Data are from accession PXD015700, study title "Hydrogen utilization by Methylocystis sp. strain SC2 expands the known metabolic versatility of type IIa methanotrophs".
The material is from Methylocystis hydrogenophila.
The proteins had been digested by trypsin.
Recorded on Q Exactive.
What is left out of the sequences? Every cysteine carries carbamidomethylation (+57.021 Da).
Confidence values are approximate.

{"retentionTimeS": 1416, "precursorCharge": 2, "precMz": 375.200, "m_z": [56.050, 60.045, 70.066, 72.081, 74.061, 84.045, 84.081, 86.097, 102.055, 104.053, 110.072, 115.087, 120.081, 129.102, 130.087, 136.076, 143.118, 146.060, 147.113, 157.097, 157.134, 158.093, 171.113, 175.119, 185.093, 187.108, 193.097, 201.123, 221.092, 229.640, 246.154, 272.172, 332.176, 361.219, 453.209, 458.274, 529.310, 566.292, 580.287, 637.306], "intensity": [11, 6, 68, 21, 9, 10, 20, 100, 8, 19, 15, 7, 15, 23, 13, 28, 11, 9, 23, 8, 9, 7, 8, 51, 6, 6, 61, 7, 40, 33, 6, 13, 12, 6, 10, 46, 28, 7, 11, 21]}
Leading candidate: GYAPSVR
P(correct): 0.95
Molecular formula: C33H52N10O10 | Share of listed intensity explained: 51% | Backbone bonds with an ion: 4 of 6 | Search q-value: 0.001 | Precursor neutral mass: 748.385 Da
Peak annotations: 60.045 = imm(S); 70.066 = imm(P); 72.081 = imm(V); 136.076 = imm(Y); 157.097 = PS-CO internal; 158.093 = y1-NH3+; 175.119 = y1+; 185.093 = PS internal; 187.108 = SV internal; 193.097 = a2+; 221.092 = b2+; 229.640 = y4++; 361.219 = y3+; 458.274 = y4+; 529.310 = y5+